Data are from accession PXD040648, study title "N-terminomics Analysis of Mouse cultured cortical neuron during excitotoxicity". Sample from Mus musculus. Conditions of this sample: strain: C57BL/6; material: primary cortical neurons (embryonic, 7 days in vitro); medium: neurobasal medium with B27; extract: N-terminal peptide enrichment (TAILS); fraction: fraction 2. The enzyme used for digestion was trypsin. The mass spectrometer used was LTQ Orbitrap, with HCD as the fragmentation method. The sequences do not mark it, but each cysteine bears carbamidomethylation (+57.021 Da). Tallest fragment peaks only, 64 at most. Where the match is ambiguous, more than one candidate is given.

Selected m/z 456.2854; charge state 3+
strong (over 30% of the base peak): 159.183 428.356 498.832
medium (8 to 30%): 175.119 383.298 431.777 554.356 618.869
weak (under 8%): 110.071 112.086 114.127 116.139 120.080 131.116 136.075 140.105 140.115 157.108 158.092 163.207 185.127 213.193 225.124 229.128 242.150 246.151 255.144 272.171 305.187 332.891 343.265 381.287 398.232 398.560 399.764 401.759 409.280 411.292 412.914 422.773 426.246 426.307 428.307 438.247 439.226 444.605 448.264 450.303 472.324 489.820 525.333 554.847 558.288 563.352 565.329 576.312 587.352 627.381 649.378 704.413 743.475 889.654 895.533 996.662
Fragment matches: y1 = 175.119, y4 = 472.324, y5 = 587.352, y6 = 743.475, y7(2+) = 450.303, y8 = 996.662, y8(2+) = 498.832, y8(3+) = 332.891, y9(2+) = 563.352, y10(2+) = 627.381, b2 = 242.150, b7 = 895.533, b7(2+) = 448.264, y1-18 = 157.108, y1-17 = 158.092, y2-17 = 229.128, y8-18(2+) = 489.820, y9-18(2+) = 554.356, y9-17(2+) = 554.847, y10-17(2+) = 618.869, b2-17 = 225.124, imm(R-17) = 112.086
Possible peptides:
1. LQEPK(+28.03)K(+28.03)DLIAR: 90%
Formula: C62H111N17O17
Calculated monoisotopic mass: 1365.8344 Da
Share of listed intensity explained: 33%
Bonds covered: 8 of 10
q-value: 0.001
Stretches of unproven order: L8-A10